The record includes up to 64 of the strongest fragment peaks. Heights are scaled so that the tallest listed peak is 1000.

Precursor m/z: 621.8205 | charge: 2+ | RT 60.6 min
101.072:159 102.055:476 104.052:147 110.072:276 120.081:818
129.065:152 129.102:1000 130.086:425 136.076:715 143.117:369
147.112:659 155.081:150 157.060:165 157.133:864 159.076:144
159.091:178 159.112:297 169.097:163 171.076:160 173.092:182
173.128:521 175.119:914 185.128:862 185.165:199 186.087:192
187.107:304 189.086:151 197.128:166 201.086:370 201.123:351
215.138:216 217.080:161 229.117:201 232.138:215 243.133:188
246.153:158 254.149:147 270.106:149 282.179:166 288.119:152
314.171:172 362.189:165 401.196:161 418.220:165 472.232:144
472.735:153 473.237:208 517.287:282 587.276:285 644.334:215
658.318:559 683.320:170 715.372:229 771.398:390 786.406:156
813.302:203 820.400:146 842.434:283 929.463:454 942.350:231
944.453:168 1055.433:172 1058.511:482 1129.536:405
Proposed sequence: IAESAIANYYK (near certain, 99%)
Mods: none; Precursor mass error: -2.2 ppm; Matched intensity: 46%; Bonds covered: 9 of 10; Measured neutral mass: 1241.626 Da; Stretches of unproven order: none
Assignments:
101.072:159(n/a) 102.055:476(imm(E)) 104.052:147(n/a) 110.072:276(n/a) 120.081:818(n/a)
129.065:152(n/a) 129.102:1000(y_1-H2O) 130.086:425(y_1-NH3) 136.076:715(imm(Y)) 143.117:369(n/a)
147.112:659(y_1) 155.081:150(n/a) 157.060:165(n/a) 157.133:864(a_2) 159.076:144(n/a)
159.091:178(n/a) 159.112:297(n/a) 169.097:163(n/a) 171.076:160(n/a) 173.092:182(n/a)
173.128:521(n/a) 175.119:914(n/a) 185.128:862(b_2) 185.165:199(n/a) 186.087:192(n/a)
187.107:304(n/a) 189.086:151(n/a) 197.128:166(n/a) 201.086:370(n/a) 201.123:351(n/a)
215.138:216(n/a) 217.080:161(n/a) 229.117:201(n/a) 232.138:215(n/a) 243.133:188(n/a)
246.153:158(n/a) 254.149:147(n/a) 270.106:149(AES-H2O internal) 282.179:166(n/a) 288.119:152(AES internal)
314.171:172(b_3) 362.189:165(n/a) 401.196:161(b_4) 418.220:165(n/a) 472.232:144(b_5)
472.735:153(n/a) 473.237:208(y_3) 517.287:282(n/a) 587.276:285(y_4) 644.334:215(n/a)
658.318:559(y_5) 683.320:170(n/a) 715.372:229(n/a) 771.398:390(y_6) 786.406:156(n/a)
813.302:203(n/a) 820.400:146(n/a) 842.434:283(y_7) 929.463:454(y_8) 942.350:231(n/a)
944.453:168(n/a) 1055.433:172(n/a) 1058.511:482(y_9) 1129.536:405(y_10)

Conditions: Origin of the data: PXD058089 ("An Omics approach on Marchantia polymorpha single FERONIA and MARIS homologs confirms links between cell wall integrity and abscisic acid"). The sample under study is from Marchantia polymorpha. Sample details: run type: fraction series; material: thallus with rhizoids; pooled conditions: Tak-1, Tak-2, Mpfer-1, Mpmri-1; extract: strong cation exchange fractionation; fraction: SCX fraction 7. Protein digestion was performed with trypsin. Tandem mass spectra were obtained on Q Exactive Plus by means of HCD fragmentation.